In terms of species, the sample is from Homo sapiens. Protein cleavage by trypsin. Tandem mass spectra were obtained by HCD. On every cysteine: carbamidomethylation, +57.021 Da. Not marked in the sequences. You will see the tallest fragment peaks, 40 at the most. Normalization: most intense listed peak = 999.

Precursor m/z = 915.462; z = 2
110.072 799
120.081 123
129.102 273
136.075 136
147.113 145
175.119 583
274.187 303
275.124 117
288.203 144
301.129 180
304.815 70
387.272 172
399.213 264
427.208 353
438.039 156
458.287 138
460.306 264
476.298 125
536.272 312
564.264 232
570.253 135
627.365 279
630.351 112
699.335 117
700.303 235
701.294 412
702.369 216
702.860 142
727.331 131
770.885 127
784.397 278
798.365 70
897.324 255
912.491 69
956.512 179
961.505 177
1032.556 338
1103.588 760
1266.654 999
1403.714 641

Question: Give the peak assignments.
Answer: [(110.072, "immonium H"), (120.081, "immonium F"), (136.075, "immonium Y"), (175.119, "y(1)"), (274.187, "y(2)"), (275.124, "int HH"), (301.129, "int HY"), (399.213, "a(4)"), (427.208, "b(4)"), (536.272, "a(5)"), (564.264, "b(5)"), (699.335, "a(6)"), (702.369, "y(12) 2+"), (727.331, "b(6)"), (770.885, "y(13) 2+"), (798.365, "b(7)"), (961.505, "y(8)"), (1032.556, "y(9)"), (1103.588, "y(10)"), (1266.654, "y(11)"), (1403.714, "y(12)")]

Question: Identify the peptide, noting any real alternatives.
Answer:
1) FAAHHYAATLCALEVR | confident

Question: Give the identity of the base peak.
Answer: m/z 1266.654 corresponds to y(11), i.e. the last 11 residues (YAATLCALEVR), charge 1+.

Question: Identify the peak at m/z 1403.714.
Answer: The peak at m/z 1403.714 is assigned to y(12), which represents the last 12 residues (HYAATLCALEVR), charge 1+.

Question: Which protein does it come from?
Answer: F-box/LRR-repeat protein 8 (FBXL8, Q96CD0), residues 294 to 309.